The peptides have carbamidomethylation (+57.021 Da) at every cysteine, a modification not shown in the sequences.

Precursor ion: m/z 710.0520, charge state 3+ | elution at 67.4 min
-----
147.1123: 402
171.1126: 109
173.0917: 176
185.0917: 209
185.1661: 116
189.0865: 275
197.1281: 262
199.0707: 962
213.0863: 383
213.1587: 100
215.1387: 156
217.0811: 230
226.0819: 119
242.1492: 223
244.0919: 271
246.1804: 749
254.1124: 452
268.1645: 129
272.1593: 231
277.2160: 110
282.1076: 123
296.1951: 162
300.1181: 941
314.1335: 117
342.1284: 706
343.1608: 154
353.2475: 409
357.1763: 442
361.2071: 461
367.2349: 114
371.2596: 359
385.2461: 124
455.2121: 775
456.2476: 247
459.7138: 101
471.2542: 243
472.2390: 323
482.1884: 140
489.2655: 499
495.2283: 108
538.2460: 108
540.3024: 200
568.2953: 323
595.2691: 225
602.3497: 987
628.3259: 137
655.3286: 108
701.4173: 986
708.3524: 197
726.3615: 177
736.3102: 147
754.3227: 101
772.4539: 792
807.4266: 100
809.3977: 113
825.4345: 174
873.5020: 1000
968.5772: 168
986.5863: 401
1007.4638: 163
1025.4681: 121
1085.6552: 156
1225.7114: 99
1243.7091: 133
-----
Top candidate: DTTPDELLSAVLTAVLQDVK
Probability correct: 0.99
PTMs: none
Theoretical neutral mass: 2127.1311 Da
Error: +1.5 ppm
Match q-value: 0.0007
Identified fragments:
ion	m/z
y1	147.1123
internal AV	171.1126
internal TA	173.0917
internal PD-CO	185.0917
internal VL-CO	185.1661
a2	189.0865
internal LT-H2O	197.1281
b2-H2O	199.0707
internal PD	213.0863
internal VL	213.1587
internal LT	215.1387
b2	217.0811
internal LQ	242.1492
internal QD	244.0919
y2	246.1804
internal LSA	272.1593
b3-H2O	300.1181
internal TPD	314.1335
internal PDE	342.1284
internal QDV	343.1608
internal LQD	357.1763
y3	361.2071
internal LLSA	385.2461
internal PDEL	455.2121
internal VLQD	456.2476
y4-H2O	471.2542
y4-NH3	472.2390
y4	489.2655
internal PDELL	568.2953
y5	602.3497
internal PDELLS	655.3286
y6	701.4173
b7-H2O	754.3227
y7	772.4539
y8	873.5020
y9-H2O	968.5772
y9	986.5863
b10-H2O	1025.4681
y10	1085.6552
y12-H2O	1225.7114

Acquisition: Conditions of this sample: genotype: wild type. Cleaved with trypsin. The technique used to fragment the peptides was HCD.